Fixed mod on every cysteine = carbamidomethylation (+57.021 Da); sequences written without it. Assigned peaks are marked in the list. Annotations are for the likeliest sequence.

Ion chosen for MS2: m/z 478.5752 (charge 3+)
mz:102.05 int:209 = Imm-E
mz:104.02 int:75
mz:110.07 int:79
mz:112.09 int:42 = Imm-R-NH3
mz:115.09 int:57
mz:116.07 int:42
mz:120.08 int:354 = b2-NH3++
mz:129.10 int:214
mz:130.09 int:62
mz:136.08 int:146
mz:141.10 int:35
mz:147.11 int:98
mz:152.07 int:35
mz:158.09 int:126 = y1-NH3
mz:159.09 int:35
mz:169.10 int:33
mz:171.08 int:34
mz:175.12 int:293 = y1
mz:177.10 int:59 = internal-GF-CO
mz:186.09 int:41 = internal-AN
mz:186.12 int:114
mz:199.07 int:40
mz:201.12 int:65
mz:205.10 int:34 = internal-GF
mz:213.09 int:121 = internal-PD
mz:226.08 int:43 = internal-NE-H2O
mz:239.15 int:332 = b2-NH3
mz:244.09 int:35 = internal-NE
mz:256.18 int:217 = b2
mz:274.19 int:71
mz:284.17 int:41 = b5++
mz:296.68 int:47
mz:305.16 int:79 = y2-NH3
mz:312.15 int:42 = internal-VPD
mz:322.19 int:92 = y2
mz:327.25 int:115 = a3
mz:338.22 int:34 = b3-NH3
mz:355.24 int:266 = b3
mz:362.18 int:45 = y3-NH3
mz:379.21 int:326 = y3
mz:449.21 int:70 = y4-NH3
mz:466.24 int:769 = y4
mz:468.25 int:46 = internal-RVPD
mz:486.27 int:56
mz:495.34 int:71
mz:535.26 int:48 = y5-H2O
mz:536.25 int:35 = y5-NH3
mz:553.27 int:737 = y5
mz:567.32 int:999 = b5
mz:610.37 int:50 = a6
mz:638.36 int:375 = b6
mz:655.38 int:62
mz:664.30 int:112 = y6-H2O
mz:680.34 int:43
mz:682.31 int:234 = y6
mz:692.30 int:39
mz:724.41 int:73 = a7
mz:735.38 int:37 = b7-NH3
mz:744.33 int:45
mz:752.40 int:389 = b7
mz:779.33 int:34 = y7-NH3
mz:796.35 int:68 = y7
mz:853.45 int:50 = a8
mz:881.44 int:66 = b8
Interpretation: VRVPDANESSGFR, high, 99%
PTMs: none
Calculated monoisotopic mass: 1432.7059 Da
Bond coverage: 10 of 12
Species: Mytilus edulis
Precursor neutral mass: 1432.704 Da
Stretches of unproven order: V1-R2, P4-D5

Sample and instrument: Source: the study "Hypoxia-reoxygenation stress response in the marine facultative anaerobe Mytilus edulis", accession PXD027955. The sample analysed here came from Mytilus edulis. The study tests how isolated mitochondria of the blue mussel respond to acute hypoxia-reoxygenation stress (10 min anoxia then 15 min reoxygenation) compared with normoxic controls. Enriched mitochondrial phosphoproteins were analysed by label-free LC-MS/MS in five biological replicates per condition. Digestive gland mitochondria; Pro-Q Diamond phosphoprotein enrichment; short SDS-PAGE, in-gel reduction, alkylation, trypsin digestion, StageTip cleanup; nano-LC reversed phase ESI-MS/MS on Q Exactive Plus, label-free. Conditions of this sample: material: digestive gland mitochondria; extract: phosphoprotein enrichment; treatment: normoxic control. Proteins were subjected to digestion with trypsin.